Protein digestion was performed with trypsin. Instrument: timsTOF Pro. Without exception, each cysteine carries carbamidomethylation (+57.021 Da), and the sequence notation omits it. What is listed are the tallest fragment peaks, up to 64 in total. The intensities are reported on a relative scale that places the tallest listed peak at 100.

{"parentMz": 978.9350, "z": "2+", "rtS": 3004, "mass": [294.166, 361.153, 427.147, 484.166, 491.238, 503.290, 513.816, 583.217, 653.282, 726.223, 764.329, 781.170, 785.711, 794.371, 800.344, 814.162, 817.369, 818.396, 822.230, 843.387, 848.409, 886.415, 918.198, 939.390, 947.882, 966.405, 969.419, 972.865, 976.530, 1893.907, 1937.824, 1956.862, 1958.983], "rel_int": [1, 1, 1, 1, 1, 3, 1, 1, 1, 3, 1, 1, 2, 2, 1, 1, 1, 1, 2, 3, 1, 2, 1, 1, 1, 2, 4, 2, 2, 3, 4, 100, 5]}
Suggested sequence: SPSM[Oxidation]M[Oxidation]CPGTSLCISQIR (0.90)
PTMs: oxidation on M4 and oxidation on M5 | Elemental formula: C77H133N23O28S4 | Calculated mass: 1955.8573 Da | Mass error: -1.0 ppm | Matched intensity: 70% | Bonds covered: 4 of 16 | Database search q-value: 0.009 | Precursor neutral mass: 1955.855 Da | Order not fixed by the main ion series: S1-S3, M4-C6, P7-T9, S10-I13, S14-R17
Matched peaks: 503.290: y4, 976.530: y8, 843.387: y14++, 726.223: b6, 1956.862: p